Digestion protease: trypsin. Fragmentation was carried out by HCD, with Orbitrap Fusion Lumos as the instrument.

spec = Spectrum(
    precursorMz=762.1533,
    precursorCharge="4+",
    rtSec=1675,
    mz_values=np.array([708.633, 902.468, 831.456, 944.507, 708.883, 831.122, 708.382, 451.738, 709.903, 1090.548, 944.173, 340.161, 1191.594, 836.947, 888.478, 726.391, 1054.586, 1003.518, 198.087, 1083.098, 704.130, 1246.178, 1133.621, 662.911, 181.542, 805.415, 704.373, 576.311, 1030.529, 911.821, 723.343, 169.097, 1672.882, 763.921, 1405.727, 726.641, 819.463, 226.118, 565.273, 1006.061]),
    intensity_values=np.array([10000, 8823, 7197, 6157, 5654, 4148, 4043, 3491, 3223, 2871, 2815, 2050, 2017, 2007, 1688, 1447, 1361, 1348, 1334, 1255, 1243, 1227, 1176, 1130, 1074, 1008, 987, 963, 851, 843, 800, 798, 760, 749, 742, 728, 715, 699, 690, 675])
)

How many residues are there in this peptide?
32 residues in total.

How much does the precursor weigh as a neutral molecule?
Using (m/z − 1.00728) × 4, the mass is 3044.584 Da.

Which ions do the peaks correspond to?
| m/z | ion |
|---|---|
| 576.311 | y5 |
| 704.373 | y6 +Q |
| 805.415 | y7 +T |
| 902.468 | y8 +P |
| 451.738 | y8^2 |
| 1003.518 | y9 +T |
| 1090.548 | y10 +S |
| 1191.594 | y11 +T |
| 1405.727 | y13 +TL |
| 1672.882 | y16 +PAV |
| 836.947 | y16^2 |
| 1006.061 | y19^2 +PLK |
| 1054.586 | y20^2 +P |
| 1083.098 | y21^2 +G |
| 1133.621 | y22^2 +T |
| 1246.178 | y25^2 +PGA |
| 831.122 | y25^3 |
| 911.821 | y28^3 +AGN |
| 944.173 | y29^3 +P |
| 708.382 | y29^4 |
| 198.087 | b3-H2O |
| 169.097 | int. AP |
| 226.118 | int. PAG |
| 340.161 | int. PAGN |
| 708.633 | y29^4 M+1 |
| 708.883 | y29^4 M+2 |
| 831.456 | y25^3 M+1 |
| 944.507 | y29^3 M+1 |

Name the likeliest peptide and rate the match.
GSAPAGNPGATGPPLKPAVTLTSTPTQGESKR [near certain]